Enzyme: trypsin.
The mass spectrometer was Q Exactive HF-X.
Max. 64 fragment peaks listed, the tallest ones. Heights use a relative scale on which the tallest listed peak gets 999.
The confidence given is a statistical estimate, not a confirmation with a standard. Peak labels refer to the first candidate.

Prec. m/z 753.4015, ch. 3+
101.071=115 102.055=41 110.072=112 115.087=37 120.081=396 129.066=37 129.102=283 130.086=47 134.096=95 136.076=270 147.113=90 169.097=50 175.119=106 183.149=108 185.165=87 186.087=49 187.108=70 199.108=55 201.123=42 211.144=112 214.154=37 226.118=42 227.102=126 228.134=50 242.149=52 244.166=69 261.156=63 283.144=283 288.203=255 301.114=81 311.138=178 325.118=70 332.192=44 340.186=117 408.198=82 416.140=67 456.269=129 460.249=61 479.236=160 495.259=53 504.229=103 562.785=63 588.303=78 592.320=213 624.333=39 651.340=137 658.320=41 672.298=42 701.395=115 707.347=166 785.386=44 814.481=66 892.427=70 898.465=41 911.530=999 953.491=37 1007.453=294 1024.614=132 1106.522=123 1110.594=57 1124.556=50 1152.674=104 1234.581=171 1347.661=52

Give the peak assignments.
101.07 is imm Q; 110.07 is imm H; 175.12 is y1; 183.15 is int IP-CO; 186.09 is int GQ; 211.14 is int IP; 214.15 is int QI-CO; 228.13 is int VQ; 242.15 is int QI; 288.20 is y2; 301.11 is int DGQ; 408.20 is b5; 416.14 is int DGQD; 456.27 is y8^2+; 460.25 is y4; 479.24 is b6; 504.23 is b11^2+; 592.32 is b7; 624.33 is int PLLQGD; 701.40 is y6; 707.35 is b8; 814.48 is y7; 892.43 is b10; 911.53 is y8; 1007.45 is b11; 1024.61 is y9; 1106.52 is b12; 1152.67 is y10; 1234.58 is b13; 1347.66 is b14

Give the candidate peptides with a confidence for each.
HGGGVALDGQDVQIPLLQGDLR
Reliability: 0.99
Alternative assignments: none close

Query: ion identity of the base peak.
That peak, m/z 911.530, is y8: the last 8 residues (PLLQGDLR), charge 1+.